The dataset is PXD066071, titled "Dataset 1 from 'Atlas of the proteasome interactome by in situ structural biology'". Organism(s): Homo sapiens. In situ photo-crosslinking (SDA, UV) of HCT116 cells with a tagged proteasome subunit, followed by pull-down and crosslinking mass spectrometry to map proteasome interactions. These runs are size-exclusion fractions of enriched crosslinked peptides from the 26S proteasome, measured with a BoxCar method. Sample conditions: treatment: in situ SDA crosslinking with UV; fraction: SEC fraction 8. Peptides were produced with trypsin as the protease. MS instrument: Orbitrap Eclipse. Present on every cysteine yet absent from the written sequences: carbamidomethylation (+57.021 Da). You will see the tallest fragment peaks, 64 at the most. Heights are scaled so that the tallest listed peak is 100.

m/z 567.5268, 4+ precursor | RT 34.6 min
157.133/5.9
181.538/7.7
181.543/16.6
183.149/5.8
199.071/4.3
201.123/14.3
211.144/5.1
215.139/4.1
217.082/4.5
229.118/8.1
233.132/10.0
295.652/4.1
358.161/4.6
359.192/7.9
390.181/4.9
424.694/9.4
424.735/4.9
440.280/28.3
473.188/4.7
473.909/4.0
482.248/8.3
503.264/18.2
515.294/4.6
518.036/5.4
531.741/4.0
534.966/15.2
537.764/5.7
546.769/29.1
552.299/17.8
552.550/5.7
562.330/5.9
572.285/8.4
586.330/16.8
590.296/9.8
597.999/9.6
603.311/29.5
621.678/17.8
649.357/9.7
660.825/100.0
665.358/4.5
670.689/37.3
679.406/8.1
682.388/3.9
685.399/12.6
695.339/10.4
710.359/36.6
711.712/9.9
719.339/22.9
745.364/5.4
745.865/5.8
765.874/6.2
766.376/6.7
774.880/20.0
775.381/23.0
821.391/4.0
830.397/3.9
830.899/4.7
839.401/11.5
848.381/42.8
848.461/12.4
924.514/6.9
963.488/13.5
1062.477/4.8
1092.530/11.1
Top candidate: KM[+15.9949]NLSEEVDLEDYVARPDK
How sure: high
Formula: C96H155N25O36S; Calculated mass: 2266.0787 Da; Intensity explained: 67%; Cleavages seen: 14 of 18; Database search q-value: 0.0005; Protein match: 26S proteasome regulatory subunit 6B (PSMC4, P43686); Location: 351-369; Measured neutral mass: 2266.078 Da; Peptide ends: one end was not made by the enzyme; Order not shown by the fragments: K1-N3, P17-K19
What each peak is: {"y11 2+": 660.825, "b7": 848.381, "y12 2+": 710.359, "y10 2+": 603.311, "y9 2+": 546.769, "y13 2+ 13C": 775.381, "b6": 719.339, "y13 2+": 774.880, "b4": 503.264, "y5": 586.330, "LS internal": 201.123, "y8": 963.488, "y6": 685.399, "y7": 848.461, "y14 2+": 839.401, "y9": 1092.530, "b5": 590.296, "b7 2+": 424.694, "b5-H2O": 572.285, "y8 2+": 482.248, "EV internal": 229.118, "y3": 359.192, "y13-H2O 2+ 13C": 766.376, "y13-H2O 2+": 765.874, "y9-H2O 2+": 537.764, "b3": 390.181, "y7 2+": 424.735, "b9": 1062.477, "EEVD internal": 473.188, "y14-H2O 2+ 13C": 830.899, "y4": 515.294, "EEV internal": 358.161, "SE internal": 217.082, "SE-H2O internal": 199.071, "b5 2+": 295.652, "b9 2+": 531.741, "y12 3+": 473.909, "y14-H2O 2+": 830.397}